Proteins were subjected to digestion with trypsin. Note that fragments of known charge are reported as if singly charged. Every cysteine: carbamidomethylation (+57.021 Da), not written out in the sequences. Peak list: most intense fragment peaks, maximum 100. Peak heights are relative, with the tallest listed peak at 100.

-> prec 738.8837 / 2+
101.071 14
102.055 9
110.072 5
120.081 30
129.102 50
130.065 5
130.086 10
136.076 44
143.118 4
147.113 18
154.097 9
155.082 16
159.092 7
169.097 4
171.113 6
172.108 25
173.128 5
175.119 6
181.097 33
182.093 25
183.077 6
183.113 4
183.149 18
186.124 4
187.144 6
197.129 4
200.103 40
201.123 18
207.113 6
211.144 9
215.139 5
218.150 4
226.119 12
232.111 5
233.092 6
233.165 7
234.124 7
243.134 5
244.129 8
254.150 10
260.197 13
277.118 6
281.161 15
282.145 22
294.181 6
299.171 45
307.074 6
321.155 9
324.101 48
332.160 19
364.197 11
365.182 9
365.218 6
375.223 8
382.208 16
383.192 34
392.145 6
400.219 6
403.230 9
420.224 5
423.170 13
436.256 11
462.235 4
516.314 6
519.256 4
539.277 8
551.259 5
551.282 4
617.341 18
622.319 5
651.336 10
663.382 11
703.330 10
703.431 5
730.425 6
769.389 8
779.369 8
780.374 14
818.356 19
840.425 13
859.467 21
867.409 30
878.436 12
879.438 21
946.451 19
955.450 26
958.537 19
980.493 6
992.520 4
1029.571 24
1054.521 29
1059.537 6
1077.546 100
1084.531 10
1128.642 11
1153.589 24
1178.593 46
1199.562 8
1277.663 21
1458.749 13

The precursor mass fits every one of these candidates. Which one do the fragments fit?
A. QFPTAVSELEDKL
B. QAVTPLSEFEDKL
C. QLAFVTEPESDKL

Chosen: B (QAVTPLSEFEDKL). The b and y ion matches total 3 for A, 13 for B and 2 for C.

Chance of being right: 99%
Fragment assignments:
260.197	y2
375.223	y3
651.336	y5
780.374	y6
867.409	y7
980.493	y8
1077.546	y9
539.277	y9²⁺
1178.593	y10
1277.663	y11
200.103	b2
299.171	b3
400.219	b4
1059.537	y9-H2O
182.093	b2-H2O
183.077	b2-NH3
281.161	b3-H2O
282.145	b3-NH3
382.208	b4-H2O
383.192	b4-NH3
1084.531	b10-H2O
1199.562	b11-H2O
101.071	a1
172.108	a2
392.145	int FED
703.330	int PLSEFE
102.055	imm E
120.081	imm F